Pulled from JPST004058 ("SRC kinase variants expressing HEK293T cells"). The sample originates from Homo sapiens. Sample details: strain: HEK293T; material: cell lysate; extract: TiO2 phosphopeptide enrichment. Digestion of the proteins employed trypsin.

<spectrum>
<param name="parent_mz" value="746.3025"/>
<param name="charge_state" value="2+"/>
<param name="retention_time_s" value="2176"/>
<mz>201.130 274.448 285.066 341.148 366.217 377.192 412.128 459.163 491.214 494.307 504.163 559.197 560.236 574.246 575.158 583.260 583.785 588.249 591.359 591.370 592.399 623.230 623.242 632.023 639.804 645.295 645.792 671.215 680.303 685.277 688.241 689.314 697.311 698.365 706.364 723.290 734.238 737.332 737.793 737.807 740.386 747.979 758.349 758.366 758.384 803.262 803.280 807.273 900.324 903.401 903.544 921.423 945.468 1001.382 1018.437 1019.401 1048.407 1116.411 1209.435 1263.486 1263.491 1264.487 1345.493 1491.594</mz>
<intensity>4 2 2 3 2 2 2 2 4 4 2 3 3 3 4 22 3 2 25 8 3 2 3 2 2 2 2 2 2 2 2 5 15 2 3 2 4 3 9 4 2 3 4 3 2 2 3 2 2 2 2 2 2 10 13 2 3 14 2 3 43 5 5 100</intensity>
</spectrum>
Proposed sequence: DLFDY[+79.9663]S[+79.9663]PPLHK [99%]
Modifications: phosphorylation on Y5 and phosphorylation on S6 | Intensity explained: 60% | Backbone bonds with an ion: 7 of 10 | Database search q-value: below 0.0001 | Observed mass: 1490.590 Da | Residues whose order the peaks leave open: D1-L2, P8-H10
Explained peaks: 491.214 b(4), 494.307 y(4), 583.260 y(9)-H3PO4 2+, 591.359 y(5), 623.242 y(9)-H2O 2+, 639.804 y(10)-H3PO4 2+, 697.311 prec-H3PO4 2+, 734.238 b(5), 737.793 prec-NH3 2+, 758.366 y(6), 803.262 b(6)-H3PO4, 900.324 b(7)-H3PO4, 903.401 y(7)-H3PO4, 1001.382 y(7), 1018.437 y(8)-H3PO4, 1116.411 y(8), 1263.486 y(9), 1345.493 b(10), 1491.594 prec